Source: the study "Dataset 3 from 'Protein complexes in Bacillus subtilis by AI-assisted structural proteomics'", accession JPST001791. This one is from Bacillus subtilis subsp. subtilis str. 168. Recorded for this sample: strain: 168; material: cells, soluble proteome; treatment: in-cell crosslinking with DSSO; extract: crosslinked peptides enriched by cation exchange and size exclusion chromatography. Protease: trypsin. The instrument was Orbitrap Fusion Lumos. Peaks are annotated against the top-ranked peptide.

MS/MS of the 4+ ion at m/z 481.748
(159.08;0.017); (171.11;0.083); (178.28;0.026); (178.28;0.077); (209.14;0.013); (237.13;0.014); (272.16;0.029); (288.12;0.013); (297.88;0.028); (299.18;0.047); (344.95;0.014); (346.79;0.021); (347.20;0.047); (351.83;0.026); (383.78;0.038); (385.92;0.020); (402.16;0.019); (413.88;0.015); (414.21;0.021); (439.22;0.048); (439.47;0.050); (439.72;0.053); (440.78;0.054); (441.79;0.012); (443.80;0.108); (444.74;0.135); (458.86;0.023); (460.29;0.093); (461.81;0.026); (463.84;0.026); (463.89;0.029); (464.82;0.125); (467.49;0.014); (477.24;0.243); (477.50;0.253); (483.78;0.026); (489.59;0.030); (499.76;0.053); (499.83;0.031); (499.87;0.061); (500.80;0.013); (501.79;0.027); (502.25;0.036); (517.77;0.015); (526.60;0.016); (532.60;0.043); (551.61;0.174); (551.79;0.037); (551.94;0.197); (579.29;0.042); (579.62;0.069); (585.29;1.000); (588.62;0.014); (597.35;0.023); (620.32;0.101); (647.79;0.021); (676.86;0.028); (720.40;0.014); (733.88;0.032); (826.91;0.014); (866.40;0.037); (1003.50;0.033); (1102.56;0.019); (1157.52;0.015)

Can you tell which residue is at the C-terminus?
It is arginine (R).

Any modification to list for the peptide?
No modification to report.

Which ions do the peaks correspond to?
347.20 -> y3, 460.29 -> y4, 597.35 -> y5, 299.18 -> y5++, 444.74 -> y8++, 1003.50 -> y9, 502.25 -> y9++, 1102.56 -> y10, 551.79 -> y10++, 620.32 -> y11++, 413.88 -> y11+++, 676.86 -> y12++, 733.88 -> y13++, 489.59 -> y13+++, 532.60 -> y14+++, 826.91 -> y15++, 551.61 -> y15+++, 585.29 -> y16+++, 439.22 -> y16++++, 467.49 -> y17++++, 171.11 -> b2, 272.16 -> b3, 526.60 -> b15+++, 477.24 -> precursor-H2O++++, 477.50 -> precursor-NH3++++, 159.08 -> TG internal, 209.14 -> HV-CO internal, 237.13 -> HV internal, 288.12 -> TGE internal, 402.16 -> TGEN internal, 414.21 -> y11+++ M+1, 439.47 -> y16++++ M+1, 439.72 -> y16++++ M+2, 551.94 -> y15+++ M+1

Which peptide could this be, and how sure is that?
- GITGENLHVDSGFHITAR 99%